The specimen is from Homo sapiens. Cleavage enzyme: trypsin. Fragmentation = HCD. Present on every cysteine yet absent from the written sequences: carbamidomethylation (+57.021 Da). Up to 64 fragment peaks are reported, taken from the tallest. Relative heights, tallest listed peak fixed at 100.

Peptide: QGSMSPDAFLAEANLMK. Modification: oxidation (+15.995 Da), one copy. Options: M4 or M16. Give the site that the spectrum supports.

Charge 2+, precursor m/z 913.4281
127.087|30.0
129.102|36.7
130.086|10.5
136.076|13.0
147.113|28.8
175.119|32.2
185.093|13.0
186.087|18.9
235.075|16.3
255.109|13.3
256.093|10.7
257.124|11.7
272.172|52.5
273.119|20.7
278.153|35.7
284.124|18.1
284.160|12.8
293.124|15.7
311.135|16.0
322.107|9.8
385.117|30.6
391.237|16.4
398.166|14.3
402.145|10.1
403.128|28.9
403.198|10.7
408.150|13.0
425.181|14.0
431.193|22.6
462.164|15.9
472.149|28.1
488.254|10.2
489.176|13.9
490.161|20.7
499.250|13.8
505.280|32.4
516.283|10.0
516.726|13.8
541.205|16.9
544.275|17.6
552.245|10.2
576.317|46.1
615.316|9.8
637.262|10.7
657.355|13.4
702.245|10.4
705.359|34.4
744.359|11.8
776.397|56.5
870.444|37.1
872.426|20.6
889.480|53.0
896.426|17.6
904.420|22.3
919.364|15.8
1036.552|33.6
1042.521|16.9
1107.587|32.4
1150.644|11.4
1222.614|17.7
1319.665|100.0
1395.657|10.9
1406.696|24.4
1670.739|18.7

Ion(s) y(7) at 776.397, y(8) at 889.480 and y(12) at 1319.665: match for M4, no match for M16. Localized to M4: QGSM(+15.99)SPDAFLAEANLMK.

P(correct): 0.99
Marked peaks: 147.113 y(1) | 278.153 y(2) | 391.237 y(3) | 505.280 y(4) | 576.317 y(5) | 705.359 y(6) | 776.397 y(7) | 889.480 y(8) | 1036.552 y(9) | 1107.587 y(10) | 1222.614 y(11) | 1319.665 y(12) | 1406.696 y(13) | 186.087 b(2) | 273.119 b(3) | 129.102 y(1)-H2O | 130.086 y(1)-NH3 | 488.254 y(4)-NH3 | 255.109 b(3)-H2O | 256.093 b(3)-NH3 | 402.145 b(4)-H2O | 403.128 b(4)-NH3 | 489.176 b(5)-H2O | 490.161 b(5)-NH3 | 702.245 b(7)-NH3 | 919.364 b(9)-H2O | 904.420 p-H2O++ | 185.093 int(SP) | 235.075 int(SM(+15.99)) | 284.124 int(PDA) | 322.107 int(SM(+15.99)S) | 431.193 int(PDAF) | 544.275 int(PDAFL) | 615.316 int(PDAFLA)